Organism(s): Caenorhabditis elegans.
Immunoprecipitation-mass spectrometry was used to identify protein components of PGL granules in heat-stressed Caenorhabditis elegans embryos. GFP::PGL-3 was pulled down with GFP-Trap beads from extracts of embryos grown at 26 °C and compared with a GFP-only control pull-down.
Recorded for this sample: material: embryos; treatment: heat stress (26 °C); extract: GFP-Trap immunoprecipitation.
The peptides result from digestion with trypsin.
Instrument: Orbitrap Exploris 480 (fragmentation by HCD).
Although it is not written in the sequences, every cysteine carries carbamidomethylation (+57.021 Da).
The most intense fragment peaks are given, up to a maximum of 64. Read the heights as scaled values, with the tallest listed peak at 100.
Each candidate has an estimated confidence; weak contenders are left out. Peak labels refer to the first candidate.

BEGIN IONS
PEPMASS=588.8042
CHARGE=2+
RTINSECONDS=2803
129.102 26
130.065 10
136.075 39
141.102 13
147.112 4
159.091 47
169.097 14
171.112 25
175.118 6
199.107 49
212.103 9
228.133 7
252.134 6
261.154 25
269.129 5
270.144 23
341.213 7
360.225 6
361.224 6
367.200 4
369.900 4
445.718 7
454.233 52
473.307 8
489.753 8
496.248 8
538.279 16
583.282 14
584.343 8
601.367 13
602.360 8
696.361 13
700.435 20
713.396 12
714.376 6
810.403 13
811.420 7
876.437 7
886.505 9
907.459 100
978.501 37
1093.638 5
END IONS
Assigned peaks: 136.08: Y immonium, 141.10: internal PA-CO, 169.10: internal PA, 171.11: a2, 175.12: y1, 199.11: b2, 212.10: internal PN, 228.13: internal NL, 252.13: b3-H2O, 270.14: b3, 367.20: b4, 445.72: y8-NH3^2+, 454.23: y8^2+, 489.75: y9^2+, 496.25: y4, 538.28: y10^2+, 583.28: y5, 696.36: y6, 810.40: y7, 907.46: y8, 978.50: y9
First choice: TPAPNLSYGTR (99%)
Precursor error: +0.3 ppm; Backbone bonds with an ion: 8 of 10; Protein's organism: Caenorhabditis elegans; Neutral mass: 1175.594 Da